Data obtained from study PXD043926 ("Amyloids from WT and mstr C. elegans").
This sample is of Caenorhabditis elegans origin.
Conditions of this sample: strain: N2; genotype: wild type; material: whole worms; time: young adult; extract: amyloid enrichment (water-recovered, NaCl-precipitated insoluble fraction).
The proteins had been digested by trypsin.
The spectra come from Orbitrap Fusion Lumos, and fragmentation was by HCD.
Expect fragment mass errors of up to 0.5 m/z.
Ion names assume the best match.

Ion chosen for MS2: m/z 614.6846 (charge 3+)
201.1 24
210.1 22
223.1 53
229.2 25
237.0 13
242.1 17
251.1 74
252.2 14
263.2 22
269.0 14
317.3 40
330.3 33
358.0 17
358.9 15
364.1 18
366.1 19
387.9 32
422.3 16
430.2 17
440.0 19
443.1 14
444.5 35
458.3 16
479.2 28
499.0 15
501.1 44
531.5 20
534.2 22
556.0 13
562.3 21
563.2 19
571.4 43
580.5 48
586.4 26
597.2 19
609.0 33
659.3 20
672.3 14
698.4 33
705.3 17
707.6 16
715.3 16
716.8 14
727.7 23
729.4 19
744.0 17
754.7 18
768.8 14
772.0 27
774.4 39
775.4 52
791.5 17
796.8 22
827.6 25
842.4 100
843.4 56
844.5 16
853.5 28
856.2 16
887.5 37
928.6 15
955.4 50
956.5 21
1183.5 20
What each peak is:
317.3: y3
430.2: y4
659.3: y6
330.3: y6^2+
774.4: y7
387.9: y7^2+
887.5: y8
444.5: y8^2+
501.1: y9^2+
796.8: y14^2+
853.5: y15^2+
251.1: b2
366.1: b3
479.2: b4
580.5: b5
364.1: b6^2+
842.4: b7
955.4: b8
1183.5: b10
827.6: b14^2+
856.2: b15^2+
562.3: b5-18
223.1: a2
531.5: y5 or y14^3+
609.0: precursor-18^3+
843.4: b7 isotope
956.5: b8 isotope
ID: HLDLTFDLLDKTLKGL [high, 99%]
Monoisotopic mass: 1841.0299 Da
Error: +1.1 ppm
Bond coverage: 14 of 15
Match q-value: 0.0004
Source protein: Probable 4-aminobutyrate aminotransferase, mitochondrial (gta-1, Q21217)
Order not fixed by the main ion series: K11-T12